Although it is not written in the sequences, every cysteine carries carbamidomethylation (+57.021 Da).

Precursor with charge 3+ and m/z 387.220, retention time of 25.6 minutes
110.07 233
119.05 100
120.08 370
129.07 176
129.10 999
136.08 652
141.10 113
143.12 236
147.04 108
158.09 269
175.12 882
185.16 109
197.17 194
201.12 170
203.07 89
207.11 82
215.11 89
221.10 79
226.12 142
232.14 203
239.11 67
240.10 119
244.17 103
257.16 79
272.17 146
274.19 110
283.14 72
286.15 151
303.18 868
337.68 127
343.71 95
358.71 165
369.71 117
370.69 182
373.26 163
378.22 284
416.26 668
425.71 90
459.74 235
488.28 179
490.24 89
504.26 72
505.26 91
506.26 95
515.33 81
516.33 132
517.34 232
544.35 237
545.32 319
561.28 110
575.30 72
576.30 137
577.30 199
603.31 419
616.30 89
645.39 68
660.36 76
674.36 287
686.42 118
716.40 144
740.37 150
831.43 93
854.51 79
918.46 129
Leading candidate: KISDGDKLAGR
P(correct): 99%
Modifications: none
Formula: C48H86N16O17
Theoretical neutral mass: 1158.6357 Da
Share of listed intensity explained: 31%
Species: Mycobacterium tuberculosis
Measured neutral mass: 1158.638 Da
Residues whose order the peaks leave open: K1-I2, G5-D6
Fragment matches: 175.12 is y1 +R, 232.14 is y2 +G, 303.18 is y3 +A, 416.26 is y4 +L, 716.40 is y7 +GDK, 358.71 is y7++, 831.43 is y8 +D, 918.46 is y9 +S, 459.74 is y9++, 616.30 is b6, 158.09 is y1-NH3, 215.11 is y2-NH3, 286.15 is y3-NH3

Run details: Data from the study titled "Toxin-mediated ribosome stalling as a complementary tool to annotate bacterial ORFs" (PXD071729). Species of origin: Mycobacterium tuberculosis H37Rv. Proteolysis was carried out with trypsin. Recorded on Orbitrap Eclipse.